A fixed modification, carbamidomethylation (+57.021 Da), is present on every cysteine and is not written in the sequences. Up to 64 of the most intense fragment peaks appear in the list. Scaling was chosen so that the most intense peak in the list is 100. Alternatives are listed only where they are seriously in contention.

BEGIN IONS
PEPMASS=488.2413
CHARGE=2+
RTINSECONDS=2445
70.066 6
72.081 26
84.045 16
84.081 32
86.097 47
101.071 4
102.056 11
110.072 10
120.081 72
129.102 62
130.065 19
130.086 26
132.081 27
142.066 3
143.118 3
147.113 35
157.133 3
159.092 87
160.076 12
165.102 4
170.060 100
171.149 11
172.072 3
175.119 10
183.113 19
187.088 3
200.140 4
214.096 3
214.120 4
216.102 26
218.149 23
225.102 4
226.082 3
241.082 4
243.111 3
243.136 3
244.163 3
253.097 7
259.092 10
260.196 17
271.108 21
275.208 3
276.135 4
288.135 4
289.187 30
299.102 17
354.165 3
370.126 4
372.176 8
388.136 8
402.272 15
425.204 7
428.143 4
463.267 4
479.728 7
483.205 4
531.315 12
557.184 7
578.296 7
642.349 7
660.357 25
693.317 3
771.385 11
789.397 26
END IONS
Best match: WEEELAAK
Reliability: near certain, 99%
Alternatives: none found
Elemental formula: C44H66N10O15
Theoretical neutral mass: 974.4709 Da
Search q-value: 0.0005
Observed mass: 974.468 Da
Peak annotations: 147.113 [y1 +K]; 218.149 [y2 +A]; 289.187 [y3 +A]; 402.272 [y4 +L]; 531.315 [y5 +E]; 660.357 [y6 +E]; 789.397 [y7 +E]; 129.102 [y1-H2O]; 130.086 [y1-NH3]; 200.140 [y2-H2O]; 642.349 [y6-H2O]; 771.385 [y7-H2O]; 288.135 [a2]; 479.728 [parent-NH3(2+)]; 354.165 [internal-EEL-H2O]; 370.126 [internal-EEE-H2O]; 372.176 [internal-EEL]; 388.136 [internal-EEE]; 84.045 [imm E-H2O]; 84.081 [imm K-NH3]; 86.097 [imm L/I]; 102.056 [imm E]; 159.092 [imm W]

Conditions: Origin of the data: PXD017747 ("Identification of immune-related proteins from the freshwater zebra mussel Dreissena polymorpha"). Organism(s): Dreissena polymorpha. Digest: trypsin. The peptides were measured on Q Exactive HF.